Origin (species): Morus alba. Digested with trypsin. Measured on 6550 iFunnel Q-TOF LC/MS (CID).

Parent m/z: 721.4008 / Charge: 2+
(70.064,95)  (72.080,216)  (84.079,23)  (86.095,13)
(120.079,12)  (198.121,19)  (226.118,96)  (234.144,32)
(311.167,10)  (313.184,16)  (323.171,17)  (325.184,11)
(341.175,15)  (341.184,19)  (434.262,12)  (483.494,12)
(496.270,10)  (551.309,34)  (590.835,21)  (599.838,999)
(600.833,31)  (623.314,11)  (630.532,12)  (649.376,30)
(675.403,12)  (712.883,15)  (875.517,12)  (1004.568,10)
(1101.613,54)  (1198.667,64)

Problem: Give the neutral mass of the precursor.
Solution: By the relation M = (m/z − 1.00728) × 2, M is 1440.787 Da.

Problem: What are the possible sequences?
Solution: {"GSVPPETVLQTVSK": "99%"}

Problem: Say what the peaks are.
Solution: 70.06 = Imm-P, 72.08 = Imm-V, 86.10 = Imm-L/I, 226.12 = b3-18, 234.14 = y2, 323.17 = b4-18, 341.18 = b4, 434.26 = y4, 551.31 = y10^2, 590.84 = y11-18^2, 599.84 = y11^2, 649.38 = y12^2, 675.40 = y6, 712.88 = parent-17^2, 875.52 = y8, 1004.57 = y9, 1101.61 = y10, 1198.67 = y11

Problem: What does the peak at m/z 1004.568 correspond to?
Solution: What appears at m/z 1004.568 is y9, namely the last 9 residues (ETVLQTVSK), charge 1+.